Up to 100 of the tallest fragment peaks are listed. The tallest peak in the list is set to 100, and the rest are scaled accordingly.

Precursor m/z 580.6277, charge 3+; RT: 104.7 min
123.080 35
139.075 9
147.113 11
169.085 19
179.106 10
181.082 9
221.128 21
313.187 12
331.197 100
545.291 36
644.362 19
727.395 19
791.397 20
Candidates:
  TFNM(+15.99)GVGLIM(+15.99)VVDPSK	highly likely, 90%
PTMs: oxidation on M4 and oxidation on M10; Elemental formula: C76H126N18O24S2; Monoisotopic mass: 1738.8634 Da; Precursor mass error: -1.2 ppm; Intensity explained: 74%; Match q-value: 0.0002; Organism: Chlamydomonas reinhardtii; Precursor neutral mass: 1738.861 Da
Fragment assignments: 147.11: y1, 221.13: a2, 313.19: y3-H2O, 331.20: y3, 545.29: y5, 644.36: y6, 727.40: y7-CH4SO, 791.40: y7

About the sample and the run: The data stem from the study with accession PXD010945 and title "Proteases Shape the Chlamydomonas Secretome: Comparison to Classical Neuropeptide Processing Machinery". Taxon: Chlamydomonas reinhardtii. Recorded for this sample: material: soluble secretome of mating gametes; extract: SDS-PAGE gel slice, tryptic digest. Proteins were subjected to digestion with trypsin. Measured on Orbitrap Fusion.